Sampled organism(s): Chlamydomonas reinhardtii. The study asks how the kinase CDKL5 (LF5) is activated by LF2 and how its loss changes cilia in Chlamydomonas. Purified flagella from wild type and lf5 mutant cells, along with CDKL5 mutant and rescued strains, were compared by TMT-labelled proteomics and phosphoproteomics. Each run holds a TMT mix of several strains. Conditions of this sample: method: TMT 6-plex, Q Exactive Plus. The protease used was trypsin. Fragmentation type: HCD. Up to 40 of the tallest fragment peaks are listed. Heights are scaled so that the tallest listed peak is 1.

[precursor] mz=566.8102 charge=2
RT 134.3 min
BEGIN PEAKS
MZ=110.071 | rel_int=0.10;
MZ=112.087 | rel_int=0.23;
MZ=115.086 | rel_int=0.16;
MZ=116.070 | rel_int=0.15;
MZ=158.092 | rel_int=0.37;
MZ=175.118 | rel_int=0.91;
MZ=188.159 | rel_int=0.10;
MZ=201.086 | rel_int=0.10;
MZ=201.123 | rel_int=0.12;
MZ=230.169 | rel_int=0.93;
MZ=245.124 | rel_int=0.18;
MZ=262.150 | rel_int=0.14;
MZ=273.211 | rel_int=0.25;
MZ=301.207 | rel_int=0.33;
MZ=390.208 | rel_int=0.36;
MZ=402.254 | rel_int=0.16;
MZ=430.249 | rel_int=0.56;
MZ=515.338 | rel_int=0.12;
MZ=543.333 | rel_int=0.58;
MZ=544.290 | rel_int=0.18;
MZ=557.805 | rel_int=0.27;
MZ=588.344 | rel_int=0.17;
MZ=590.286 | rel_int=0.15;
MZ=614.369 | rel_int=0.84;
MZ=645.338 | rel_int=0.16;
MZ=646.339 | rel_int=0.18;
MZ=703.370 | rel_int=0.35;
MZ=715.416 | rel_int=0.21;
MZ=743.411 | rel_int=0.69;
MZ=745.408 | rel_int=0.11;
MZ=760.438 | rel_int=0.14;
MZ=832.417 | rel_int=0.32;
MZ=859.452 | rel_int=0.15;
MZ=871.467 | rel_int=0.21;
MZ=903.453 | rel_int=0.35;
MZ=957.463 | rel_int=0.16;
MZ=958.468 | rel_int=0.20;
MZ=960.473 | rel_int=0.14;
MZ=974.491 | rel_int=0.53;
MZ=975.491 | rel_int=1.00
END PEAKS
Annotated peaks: 175.118 y1 | 262.150 y2 | 390.208 y3 | 590.286 y5 | 703.370 y6 | 832.417 y7 | 301.207 b1 | 430.249 b2 | 543.333 b3 | 614.369 b4 | 743.411 b5 | 871.467 b6 | 158.092 y1-NH3 | 245.124 y2-NH3 | 273.211 a1 | 402.254 a2 | 515.338 a3 | 715.416 a5 | 557.805 precursor-H2O^2 | 201.086 int(AE) | 112.087 imm R-NH3 | 230.169 whole tag
Sequence: (tmt)-AELAEQSR
How sure: confident
Lower-ranked matches: none found
Modifications: a TMT 6/10/11-plex tag on the N-terminus
Monoisotopic mass: 1131.6087 Da
Mass error: -2.5 ppm
Share of listed intensity explained: 67%
Backbone bonds with an ion: 7 of 7
Protein: Uncharacterized protein (CHLRE_10g430650v5, A0A2K3D9U7)
Residues: 4-11
Measured neutral mass: 1131.606 Da
Order taken from the database: none